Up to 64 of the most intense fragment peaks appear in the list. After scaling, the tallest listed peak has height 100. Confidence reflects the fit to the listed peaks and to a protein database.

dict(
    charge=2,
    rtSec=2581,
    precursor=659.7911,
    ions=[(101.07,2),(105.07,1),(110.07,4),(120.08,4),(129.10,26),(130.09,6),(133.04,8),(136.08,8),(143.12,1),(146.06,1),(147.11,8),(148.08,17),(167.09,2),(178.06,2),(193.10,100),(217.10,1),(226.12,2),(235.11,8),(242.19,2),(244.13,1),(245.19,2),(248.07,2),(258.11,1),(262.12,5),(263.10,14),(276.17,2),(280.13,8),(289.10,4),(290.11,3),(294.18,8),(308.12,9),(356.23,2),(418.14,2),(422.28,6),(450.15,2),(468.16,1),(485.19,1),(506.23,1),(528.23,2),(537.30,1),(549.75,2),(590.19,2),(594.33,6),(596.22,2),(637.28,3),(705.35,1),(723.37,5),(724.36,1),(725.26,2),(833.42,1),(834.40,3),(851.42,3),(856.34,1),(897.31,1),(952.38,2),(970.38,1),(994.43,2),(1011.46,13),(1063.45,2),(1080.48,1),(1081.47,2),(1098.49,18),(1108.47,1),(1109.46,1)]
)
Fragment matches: 147.11 [y1 +K], 294.18 [y2 +F], 422.28 [y3 +K], 537.30 [y4 +D], 594.33 [y5 +G], 723.37 [y6 +E], 851.42 [y7 +Q], 1011.46 [y8 +C[+57.0215]], 506.23 [y8(2+)], 1098.49 [y9 +S], 549.75 [y9(2+)], 308.12 [b2 +[+57.0215]-YS], 468.16 [b3 +C[+57.0215]], 596.22 [b4 +Q], 725.26 [b5 +E], 897.31 [b7 +GD], 129.10 [y1-H2O], 130.09 [y1-NH3], 276.17 [y2-H2O], 705.35 [y6-H2O], 833.42 [y7-H2O], 834.40 [y7-NH3], 994.43 [y8-NH3], 1080.48 [y9-H2O], 1081.47 [y9-NH3], 290.11 [b2-H2O], 450.15 [b3-H2O], 193.10 [a1], 280.13 [a2], 244.13 [DK internal], 248.07 [SC[+57.0215] internal], 258.11 [QE internal], 289.10 [C[+57.0215]Q internal], 418.14 [C[+57.0215]QE internal], 101.07 [imm Q], 120.08 [imm F], 133.04 [imm C(cam)], 136.08 [imm Y]
Rank 1: [+57.0215]-YSC[+57.0215]QEGDKFK
Assignment confidence: 0.75
Neutral mass: 1317.568 Da

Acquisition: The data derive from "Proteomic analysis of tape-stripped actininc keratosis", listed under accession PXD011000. The sample analysed here came from Homo sapiens. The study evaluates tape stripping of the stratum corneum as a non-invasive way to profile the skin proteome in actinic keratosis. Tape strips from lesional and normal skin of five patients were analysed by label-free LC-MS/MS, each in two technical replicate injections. Tape-stripped stratum corneum; RapiGest extraction with sonication and heating, TCEP reduction, iodoacetamide alkylation, trypsin digestion, Oasis HLB desalting; label-free LC-MS/MS on Q Exactive. Recorded for this sample: material: skin stratum corneum (tape strip); clinical group: actinic keratosis lesion. The digesting enzyme was trypsin. Peptides were fragmented with HCD and the spectra were recorded on Q Exactive.